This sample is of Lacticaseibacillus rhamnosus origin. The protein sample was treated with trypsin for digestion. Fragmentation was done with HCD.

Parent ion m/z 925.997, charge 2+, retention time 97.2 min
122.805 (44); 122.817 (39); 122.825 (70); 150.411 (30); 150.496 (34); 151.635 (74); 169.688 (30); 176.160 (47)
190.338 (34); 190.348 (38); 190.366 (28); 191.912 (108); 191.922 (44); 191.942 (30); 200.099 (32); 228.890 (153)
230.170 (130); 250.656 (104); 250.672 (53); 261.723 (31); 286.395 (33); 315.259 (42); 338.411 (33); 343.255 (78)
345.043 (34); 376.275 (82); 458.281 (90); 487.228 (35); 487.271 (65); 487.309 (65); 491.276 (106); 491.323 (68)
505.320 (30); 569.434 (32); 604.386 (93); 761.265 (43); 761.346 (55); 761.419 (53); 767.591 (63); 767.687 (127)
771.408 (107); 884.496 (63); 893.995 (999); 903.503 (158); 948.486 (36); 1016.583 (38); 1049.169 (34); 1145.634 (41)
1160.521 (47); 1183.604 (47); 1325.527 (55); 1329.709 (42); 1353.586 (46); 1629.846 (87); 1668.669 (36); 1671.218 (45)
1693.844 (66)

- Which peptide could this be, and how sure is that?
  (tmt)-IDM(ox)TELPSDVEK(tmt)
Certainty: almost certain

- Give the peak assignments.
  precursor-64(2+) at 893.995; y6 at 903.503; whole tag at 230.170; b5-64 at 771.408; y3 at 604.386; b2 at 458.281; y1 at 376.275; b1 at 343.255; y2-18 at 487.309; b6-64 at 884.496; b9-64 at 1183.604; y10-64 at 1329.709; a1 at 315.259; y8 at 1145.634; y7 at 1016.583; b6 at 948.486; y2 at 505.320

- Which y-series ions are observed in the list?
  y1, y2, y3, y6, y7 and y8.

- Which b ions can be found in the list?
  b1, b2 and b6.

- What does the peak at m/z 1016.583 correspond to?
  It is y7 at m/z 1016.583: the last 7 residues (LPSDVEK), charge 1+.